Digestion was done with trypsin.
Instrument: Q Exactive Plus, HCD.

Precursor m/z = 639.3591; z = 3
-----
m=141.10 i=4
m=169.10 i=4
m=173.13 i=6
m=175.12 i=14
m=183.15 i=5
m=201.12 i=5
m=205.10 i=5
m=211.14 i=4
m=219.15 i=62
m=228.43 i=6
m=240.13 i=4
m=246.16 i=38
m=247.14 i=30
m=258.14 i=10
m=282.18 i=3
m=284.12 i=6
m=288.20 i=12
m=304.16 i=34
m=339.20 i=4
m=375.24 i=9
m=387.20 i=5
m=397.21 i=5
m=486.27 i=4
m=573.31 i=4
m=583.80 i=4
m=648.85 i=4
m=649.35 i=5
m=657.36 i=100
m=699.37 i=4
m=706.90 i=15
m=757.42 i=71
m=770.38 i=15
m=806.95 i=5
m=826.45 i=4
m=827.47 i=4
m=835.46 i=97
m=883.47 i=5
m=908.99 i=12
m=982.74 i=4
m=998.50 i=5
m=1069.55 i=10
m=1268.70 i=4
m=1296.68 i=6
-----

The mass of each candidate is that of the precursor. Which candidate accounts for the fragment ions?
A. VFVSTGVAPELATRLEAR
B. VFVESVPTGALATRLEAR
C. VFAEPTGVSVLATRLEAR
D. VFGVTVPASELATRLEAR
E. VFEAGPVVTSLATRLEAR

Candidate D.

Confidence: 99%
Fragment annotation: 141.10 [internal-PA-CO]; 169.10 [internal-PA]; 173.13 [internal-VT-CO]; 175.12 [y1]; 201.12 [internal-VT]; 205.10 [internal-FG]; 219.15 [a2]; 240.13 [internal-GVT-H2O]; 246.16 [y2]; 247.14 [b2]; 258.14 [internal-GVT]; 304.16 [b3]; 486.27 [b5-H2O]; 573.31 [y10²⁺]; 648.85 [y12-NH3²⁺]; 649.35 [y12-NH3²⁺ iso1]; 657.36 [y12²⁺]; 706.90 [y13²⁺]; 757.42 [y14²⁺]; 806.95 [y15²⁺]; 826.45 [y16-H2O²⁺]; 835.46 [y16²⁺]; 908.99 [y17²⁺]; 1296.68 [y12-NH3]